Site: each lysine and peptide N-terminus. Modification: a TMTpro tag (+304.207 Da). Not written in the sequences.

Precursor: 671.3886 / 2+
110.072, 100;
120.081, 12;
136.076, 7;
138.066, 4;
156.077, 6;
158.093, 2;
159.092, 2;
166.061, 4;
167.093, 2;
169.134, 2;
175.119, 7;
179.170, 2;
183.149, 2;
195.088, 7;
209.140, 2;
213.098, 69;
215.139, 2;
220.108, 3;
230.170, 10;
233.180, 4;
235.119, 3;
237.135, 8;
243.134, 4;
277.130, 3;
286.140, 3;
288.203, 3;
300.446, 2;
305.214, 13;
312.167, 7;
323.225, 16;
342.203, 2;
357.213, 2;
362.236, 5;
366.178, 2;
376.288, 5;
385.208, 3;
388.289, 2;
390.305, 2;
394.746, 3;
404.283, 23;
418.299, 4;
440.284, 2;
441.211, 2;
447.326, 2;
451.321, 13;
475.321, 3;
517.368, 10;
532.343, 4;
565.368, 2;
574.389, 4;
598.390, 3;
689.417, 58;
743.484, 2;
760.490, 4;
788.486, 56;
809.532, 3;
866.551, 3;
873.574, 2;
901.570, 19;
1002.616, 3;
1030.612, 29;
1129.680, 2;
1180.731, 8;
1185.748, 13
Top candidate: VLGDVIEVHG 99%
Modifications: only the fixed ones
Formula: C54[13C]7H101N13[15N]2O18
Calculated mass: 1340.7625 Da
Matched intensity: 72%
Backbone bonds with an ion: 8 of 9
Protein match: Alpha-crystallin B chain (CRYAB, P02511)
Protein positions: 93-102
Protein's organism: Homo sapiens
Measured neutral mass: 1340.763 Da
Order not fixed by the main ion series: H9-G10
Peak assignments: H immonium = 110.072, y2-H2O = 195.088, int VH-CO = 209.140, y2 = 213.098, int IE-CO = 215.139, int VH = 237.135, int IE = 243.134, int LGD = 286.140, tag ion = 305.214, y3 = 312.167, int VIE = 342.203, int EVH = 366.178, a1 = 376.288, int LGDV = 385.208, b1 = 404.283, y4 = 441.211, b2 = 517.368, b3 = 574.389, b4 = 689.417, a5 = 760.490, b5 = 788.486, a6 = 873.574, b6 = 901.570, a7 = 1002.616, b7 = 1030.612, b8 = 1129.680

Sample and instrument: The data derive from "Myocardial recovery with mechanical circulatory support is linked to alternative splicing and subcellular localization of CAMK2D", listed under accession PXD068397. Species of origin: Homo sapiens. The proteins underwent trypsin digestion. Instrument: Q Exactive HF-X. Peaks come from MaxQuant's processed lists, in which most multiply charged fragments are given as 1+.